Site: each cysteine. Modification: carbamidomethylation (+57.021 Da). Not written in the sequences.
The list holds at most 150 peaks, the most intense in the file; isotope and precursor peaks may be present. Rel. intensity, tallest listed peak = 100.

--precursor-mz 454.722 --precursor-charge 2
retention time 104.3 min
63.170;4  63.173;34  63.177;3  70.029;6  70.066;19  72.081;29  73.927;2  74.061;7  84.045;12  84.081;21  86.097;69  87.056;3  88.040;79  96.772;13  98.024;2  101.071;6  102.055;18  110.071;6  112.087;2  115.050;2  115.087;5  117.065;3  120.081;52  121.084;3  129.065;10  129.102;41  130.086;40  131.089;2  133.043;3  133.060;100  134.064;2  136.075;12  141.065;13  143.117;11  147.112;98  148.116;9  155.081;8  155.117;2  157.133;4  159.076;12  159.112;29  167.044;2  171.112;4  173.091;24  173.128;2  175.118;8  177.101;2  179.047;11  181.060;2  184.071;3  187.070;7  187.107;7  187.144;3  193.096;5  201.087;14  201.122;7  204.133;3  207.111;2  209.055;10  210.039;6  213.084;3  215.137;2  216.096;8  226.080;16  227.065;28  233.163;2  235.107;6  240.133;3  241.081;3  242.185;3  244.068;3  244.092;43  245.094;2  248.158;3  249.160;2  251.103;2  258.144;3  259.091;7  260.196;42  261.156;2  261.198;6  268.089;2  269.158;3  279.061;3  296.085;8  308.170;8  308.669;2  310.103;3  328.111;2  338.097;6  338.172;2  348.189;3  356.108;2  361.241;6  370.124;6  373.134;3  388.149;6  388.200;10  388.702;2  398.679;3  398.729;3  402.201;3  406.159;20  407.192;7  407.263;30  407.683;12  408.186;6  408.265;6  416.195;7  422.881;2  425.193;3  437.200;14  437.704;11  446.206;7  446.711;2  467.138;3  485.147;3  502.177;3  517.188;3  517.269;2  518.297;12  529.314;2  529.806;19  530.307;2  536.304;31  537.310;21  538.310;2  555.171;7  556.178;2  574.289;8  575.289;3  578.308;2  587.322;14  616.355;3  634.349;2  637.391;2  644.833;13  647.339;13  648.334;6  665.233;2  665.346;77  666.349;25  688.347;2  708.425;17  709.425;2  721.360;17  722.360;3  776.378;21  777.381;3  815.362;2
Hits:
1) DQEEFLK	99%
Calculated monoisotopic mass: 907.4287 Da
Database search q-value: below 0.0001
Peaks accounted for: 84.045 imm(E-H2O) | 84.081 imm(K-NH3) | 86.097 imm(L/I) | 88.040 a1 | 101.071 imm(Q) | 102.055 imm(E) | 120.081 imm(F) | 121.084 imm(F) isotope | 129.102 y1-H2O | 130.086 y1-NH3 | 131.089 y1-NH3 isotope | 147.112 y1 | 148.116 y1 isotope | 216.096 a2 | 226.080 b2-H2O | 227.065 b2-NH3 | 233.163 internal-FL-CO | 241.081 internal-EE-H2O | 242.185 y2-H2O | 244.092 b2 | 245.094 b2 isotope | 259.091 internal-EE | 260.196 y2 | 261.156 internal-FL | 261.198 y2 isotope | 356.108 b3-NH3 | 373.134 b3 | 388.149 internal-EEF-H2O | 388.200 y6-H2O++ | 388.702 y6-H2O++ isotope | 406.159 internal-EEF | 407.263 y3 | 408.265 y3 isotope | 446.206 parent-NH3++ | 446.711 parent-NH3++ isotope | 485.147 b4-NH3 | 502.177 b4 | 518.297 y4-H2O | 536.304 y4 | 537.310 y4 isotope | 538.310 y4 2nd isotope | 647.339 y5-H2O | 665.346 y5 | 666.349 y5 isotope | 776.378 y6-NH3 | 777.381 y6-NH3 isotope

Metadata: Recorded for this sample: organism: Synechococcus; treatment: cyanophage infection. Protease used: trypsin. Instrument and fragmentation method: Q Exactive, HCD.